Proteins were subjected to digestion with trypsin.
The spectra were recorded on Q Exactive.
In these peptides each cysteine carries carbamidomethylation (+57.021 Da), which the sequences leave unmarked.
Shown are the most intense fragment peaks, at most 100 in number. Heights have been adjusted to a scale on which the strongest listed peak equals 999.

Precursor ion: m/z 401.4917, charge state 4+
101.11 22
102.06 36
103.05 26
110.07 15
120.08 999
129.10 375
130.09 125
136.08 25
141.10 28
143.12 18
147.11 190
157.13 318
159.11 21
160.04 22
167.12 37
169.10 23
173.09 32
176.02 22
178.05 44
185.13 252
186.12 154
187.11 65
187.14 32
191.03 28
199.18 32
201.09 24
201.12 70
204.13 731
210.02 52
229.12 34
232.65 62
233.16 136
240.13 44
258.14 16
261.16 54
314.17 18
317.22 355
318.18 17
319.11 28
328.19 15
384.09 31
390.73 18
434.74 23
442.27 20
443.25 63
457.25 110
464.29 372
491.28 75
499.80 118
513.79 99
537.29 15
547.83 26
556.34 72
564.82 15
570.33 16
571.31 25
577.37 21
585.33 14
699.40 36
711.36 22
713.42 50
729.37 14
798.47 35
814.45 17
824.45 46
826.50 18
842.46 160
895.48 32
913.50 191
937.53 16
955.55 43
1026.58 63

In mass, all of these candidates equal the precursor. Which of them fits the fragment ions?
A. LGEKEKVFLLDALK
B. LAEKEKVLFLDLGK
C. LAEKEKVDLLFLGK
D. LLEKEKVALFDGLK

C, i.e. LAEKEKVDLLFLGK. b and y ions matched: 1 for A, 10 for B, 17 for C and 3 for D.

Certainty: secure
Peak annotations: 101.11 -> imm(K), 102.06 -> imm(E), 120.08 -> imm(F), 129.10 -> y1-H2O, 130.09 -> y1-NH3, 147.11 -> y1, 157.13 -> a2, 159.11 -> y3 2+, 167.12 -> b2-H2O, 173.09 -> internal AE-CO, 185.13 -> b2, 186.12 -> y2-H2O, 187.11 -> y2-NH3, 201.09 -> internal AE, 201.12 -> internal DL-CO, 204.13 -> y2, 229.12 -> internal DL, 232.65 -> y4 2+, 233.16 -> internal LF-CO, 240.13 -> internal EK-H2O, 258.14 -> internal EK, 261.16 -> internal LF, 314.17 -> b3, 317.22 -> y3, 318.18 -> internal FLG, 328.19 -> internal VDL, 390.73 -> b7-H2O 2+, 457.25 -> b8 2+, 464.29 -> y4, 513.79 -> b9 2+, 570.33 -> b10 2+, 571.31 -> b5, 577.37 -> y5, 699.40 -> b6, 798.47 -> b7, 895.48 -> b8-H2O, 913.50 -> b8, 1026.58 -> b9